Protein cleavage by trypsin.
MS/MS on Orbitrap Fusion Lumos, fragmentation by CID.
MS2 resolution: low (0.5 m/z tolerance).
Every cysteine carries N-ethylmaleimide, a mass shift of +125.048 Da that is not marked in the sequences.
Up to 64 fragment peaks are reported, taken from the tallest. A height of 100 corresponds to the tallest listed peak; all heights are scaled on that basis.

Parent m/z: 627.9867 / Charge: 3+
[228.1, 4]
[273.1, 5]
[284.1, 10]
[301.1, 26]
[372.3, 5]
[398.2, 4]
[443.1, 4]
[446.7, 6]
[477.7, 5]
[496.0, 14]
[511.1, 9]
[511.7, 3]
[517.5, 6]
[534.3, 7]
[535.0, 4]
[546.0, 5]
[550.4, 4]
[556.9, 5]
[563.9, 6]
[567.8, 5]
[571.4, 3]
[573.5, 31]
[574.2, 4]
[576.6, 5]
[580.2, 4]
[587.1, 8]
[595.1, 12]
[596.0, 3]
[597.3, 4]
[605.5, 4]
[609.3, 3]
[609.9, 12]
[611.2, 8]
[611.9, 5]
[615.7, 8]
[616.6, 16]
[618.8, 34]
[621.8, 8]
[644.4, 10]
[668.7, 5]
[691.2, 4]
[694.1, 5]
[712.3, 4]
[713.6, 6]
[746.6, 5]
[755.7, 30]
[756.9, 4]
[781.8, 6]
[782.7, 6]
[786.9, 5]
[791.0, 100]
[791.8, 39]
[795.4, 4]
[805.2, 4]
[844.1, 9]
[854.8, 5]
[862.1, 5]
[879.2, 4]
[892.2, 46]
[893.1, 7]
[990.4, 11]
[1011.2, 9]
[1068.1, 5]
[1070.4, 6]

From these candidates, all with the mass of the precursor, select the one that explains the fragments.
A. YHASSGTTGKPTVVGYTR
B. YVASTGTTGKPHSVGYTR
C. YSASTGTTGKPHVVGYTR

Option A, YHASSGTTGKPTVVGYTR. The b and y ion matches total 20 for A, 6 for B and 8 for C.

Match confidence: confident, 99%
Peak identities: b2 (301.1), y4 or b10++ (496.0), y9++ (511.1), b5 (546.0), y17+++ (573.5), y5 (595.1), y5 13C (596.0), precursor-H2O+++ (621.8), b13++ (644.4), y13++ (668.7), y14++ (712.3), y15++ (755.7), y16++ (791.0), b8 (805.2), b9-H2O (844.1), b9 (862.1), y8 (892.2), y8 13C (893.1), b10 (990.4)